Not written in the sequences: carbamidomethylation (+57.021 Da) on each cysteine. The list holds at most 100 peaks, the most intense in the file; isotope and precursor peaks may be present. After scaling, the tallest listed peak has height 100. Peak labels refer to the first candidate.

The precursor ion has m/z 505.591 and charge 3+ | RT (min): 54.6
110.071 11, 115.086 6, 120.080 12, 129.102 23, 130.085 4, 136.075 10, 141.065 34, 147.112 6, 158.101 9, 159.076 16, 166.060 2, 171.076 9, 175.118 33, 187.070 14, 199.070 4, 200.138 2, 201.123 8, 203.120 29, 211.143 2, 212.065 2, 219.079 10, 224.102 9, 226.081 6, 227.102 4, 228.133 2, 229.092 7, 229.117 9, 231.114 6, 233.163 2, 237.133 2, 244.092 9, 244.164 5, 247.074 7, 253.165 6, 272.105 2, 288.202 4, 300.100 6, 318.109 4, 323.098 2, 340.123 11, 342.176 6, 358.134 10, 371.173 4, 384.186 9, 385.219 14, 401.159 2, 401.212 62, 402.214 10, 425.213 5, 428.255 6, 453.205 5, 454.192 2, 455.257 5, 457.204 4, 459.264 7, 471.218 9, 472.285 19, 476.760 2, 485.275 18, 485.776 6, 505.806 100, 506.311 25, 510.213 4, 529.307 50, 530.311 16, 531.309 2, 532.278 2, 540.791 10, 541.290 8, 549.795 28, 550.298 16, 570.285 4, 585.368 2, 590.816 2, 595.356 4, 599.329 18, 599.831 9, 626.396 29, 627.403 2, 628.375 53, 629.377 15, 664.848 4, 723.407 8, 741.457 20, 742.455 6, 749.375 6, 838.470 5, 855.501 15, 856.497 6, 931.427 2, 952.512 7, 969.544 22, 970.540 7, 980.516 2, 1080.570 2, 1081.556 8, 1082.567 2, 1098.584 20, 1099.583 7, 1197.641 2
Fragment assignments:
175.12: y1
401.21: y3
529.31: y4
628.38: y5
741.46: y6
855.50: y7
428.26: y7²⁺
969.54: y8
485.28: y8²⁺
1098.58: y9
549.80: y9²⁺
599.33: y10²⁺
664.85: y11²⁺
187.07: b2
318.11: b3
384.19: y3-NH3
838.47: y7-NH3
952.51: y8-NH3
476.76: y8-NH3²⁺
1080.57: y9-H2O
1081.56: y9-NH3
540.79: y9-H2O²⁺
590.82: y10-NH3²⁺
300.10: b3-H2O
159.08: a2
200.14: internal NL-CO
201.12: internal VE-CO
203.12: internal MV-CO
219.08: internal DM-CO
226.08: internal EN-H2O
227.10: internal PE
228.13: internal NL
229.09: internal NN
229.12: internal VE
231.11: internal MV
244.09: internal EN
247.07: internal DM
340.12: internal ENN-H2O
342.18: internal NNL
358.13: internal ENN
457.20: internal VENN
471.22: internal ENNL
402.21: y3 13C
485.78: y8²⁺ 13C
530.31: y4 13C
541.29: y9-H2O²⁺ 13C
550.30: y9²⁺ 13C
599.83: y10²⁺ 13C
629.38: y5 13C
742.46: y6 13C
856.50: y7 13C
970.54: y8 13C
1082.57: y9-NH3 13C
1099.58: y9 13C
Ranked matches:
- ADMVENNLVKPER (confidence 0.99)
Modified residues: none | Molecular formula: C63H107N19O22S | Matched intensity: 62% | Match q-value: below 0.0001 | Protein's organism: Mytilus edulis | Neutral mass: 1513.751 Da | Order not fixed by the main ion series: A1-D2, P11-E12
Likely interfering peptide: LRDPLQLR (2+, m/z 505.81): y2 288.20, b3 385.22, b5 595.36, y5 626.40, b6 723.41

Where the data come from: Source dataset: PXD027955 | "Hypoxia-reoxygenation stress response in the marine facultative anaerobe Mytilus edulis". Taxon: Mytilus edulis. Enzyme used for proteolysis: trypsin. Acquired on Q Exactive.